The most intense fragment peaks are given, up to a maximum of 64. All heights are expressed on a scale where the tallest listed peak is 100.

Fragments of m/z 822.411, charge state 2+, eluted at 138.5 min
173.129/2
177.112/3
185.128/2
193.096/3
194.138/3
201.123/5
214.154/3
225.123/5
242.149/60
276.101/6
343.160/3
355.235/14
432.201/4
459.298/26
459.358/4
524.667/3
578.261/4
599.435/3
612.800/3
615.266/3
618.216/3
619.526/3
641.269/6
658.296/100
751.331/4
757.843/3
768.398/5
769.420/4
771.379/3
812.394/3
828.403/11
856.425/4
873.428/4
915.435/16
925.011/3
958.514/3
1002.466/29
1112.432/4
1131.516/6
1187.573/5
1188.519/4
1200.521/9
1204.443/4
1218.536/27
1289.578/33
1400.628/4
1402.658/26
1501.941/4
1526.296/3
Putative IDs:
#1 IQIASESSGIPERPC(+57.02) | fairly confident
Modifications: carbamidomethylation on C15
Formula: C68H114N20O25S
Bonds covered: 11 of 14
Species: Homo sapiens
Stretches of unproven order: I1-Q2, P11-E12, P14-C15
What each peak is:
mz,ion
185.13,int IA
214.15,a2
225.12,b2-17
242.15,b2
276.10,y2
355.24,b3
432.20,y3
641.27,y5-17
658.30,y5
771.38,y6
828.40,y7
873.43,b9
915.44,y8
1002.47,y9
1131.52,y10
1200.52,y11-18
1218.54,y11
1289.58,y12
1402.66,y13

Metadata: Material from Homo sapiens was analysed. SILAC arginine labelling, urea lysis, 1:1 mixing, Lys-C and trypsin digestion, HILIC peptide fractionation, nano reversed-phase C18 50 cm column LC-MS/MS on a Q Exactive, Top10 data-dependent acquisition. Which fragmentation method? HCD.